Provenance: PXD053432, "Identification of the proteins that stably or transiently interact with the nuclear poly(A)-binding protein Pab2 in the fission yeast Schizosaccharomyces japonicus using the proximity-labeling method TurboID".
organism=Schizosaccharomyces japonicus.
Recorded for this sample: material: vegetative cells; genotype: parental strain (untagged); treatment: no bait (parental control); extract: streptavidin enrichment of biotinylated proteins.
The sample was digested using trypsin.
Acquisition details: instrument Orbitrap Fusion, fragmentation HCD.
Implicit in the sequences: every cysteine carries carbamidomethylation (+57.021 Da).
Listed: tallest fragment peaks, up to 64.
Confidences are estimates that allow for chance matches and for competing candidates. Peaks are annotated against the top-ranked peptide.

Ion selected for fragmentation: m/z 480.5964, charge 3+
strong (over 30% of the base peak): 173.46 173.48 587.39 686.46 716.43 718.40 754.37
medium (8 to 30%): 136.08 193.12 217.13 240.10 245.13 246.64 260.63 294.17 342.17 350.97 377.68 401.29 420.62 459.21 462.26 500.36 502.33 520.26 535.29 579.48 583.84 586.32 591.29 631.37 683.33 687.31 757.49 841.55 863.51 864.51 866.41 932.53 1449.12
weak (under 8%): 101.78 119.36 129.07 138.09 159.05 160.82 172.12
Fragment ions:
m/z 502.33: y4
m/z 631.37: y5 +E
m/z 718.40: y6 +S
m/z 932.53: y8 +TL
m/z 535.29: y9^2 +H
m/z 240.10: b2-H2O
m/z 591.29: b5-H2O
Peptide: EQIHTLSEELLK (confidence 90%)
Elemental formula: C63H106N16O22
Monoisotopic mass: 1438.7668 Da
Precursor mass error: +0.4 ppm
Bond coverage: 5 of 11
Protein match: 6-phosphogluconolactonase (pgl1, B6JZ01)
Residues: 97-108
Species: Schizosaccharomyces japonicus
Precursor neutral mass: 1438.767 Da
Order not shown by the fragments: E1-I3, T5-L6, E9-K12
Probably mixed in: RHPEYAVSVLLR (3+, m/z 480.61): b2 294.17, y3 401.29, y4 500.36, b4 520.26, y5 587.39, y6 686.46, b6 754.37, y7 757.49